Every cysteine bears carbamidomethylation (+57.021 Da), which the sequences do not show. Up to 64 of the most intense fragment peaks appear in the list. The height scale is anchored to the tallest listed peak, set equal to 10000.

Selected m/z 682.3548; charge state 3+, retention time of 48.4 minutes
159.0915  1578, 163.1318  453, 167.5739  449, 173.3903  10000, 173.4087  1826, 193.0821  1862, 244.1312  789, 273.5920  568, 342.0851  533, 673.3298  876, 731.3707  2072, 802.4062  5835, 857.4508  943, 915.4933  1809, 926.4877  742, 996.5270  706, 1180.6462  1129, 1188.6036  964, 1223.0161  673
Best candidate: GVSMAQVALSWLADRPAVSS, 90%
PTMs: none
Elemental formula: C89H145N25O28S
Monoisotopic mass: 2044.0412 Da
Explained intensity: 52%
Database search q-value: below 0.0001
Protein match: L-glyceraldehyde 3-phosphate reductase (gpr4, A0A0D8FRD9)
Protein's organism: Ferrimicrobium acidiphilum
Observed mass: 2044.043 Da
Specificity: one end was not made by the enzyme
Peaks accounted for: immonium W 159.0915, y2+ 193.0821, b3+ 244.1312, b7+ 673.3298, y7+ 731.3707, y8+ 802.4062, b9+ 857.4508, y9+ 915.4933, b10-H2O+ 926.4877, y11+ 1188.6036

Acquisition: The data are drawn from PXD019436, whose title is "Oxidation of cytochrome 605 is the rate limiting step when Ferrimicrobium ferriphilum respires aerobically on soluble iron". The sample originates from Ferrimicrobium acidiphilum DSM 19497. Cleavage enzyme: trypsin. Mass spectrometer Orbitrap Fusion, fragmentation HCD.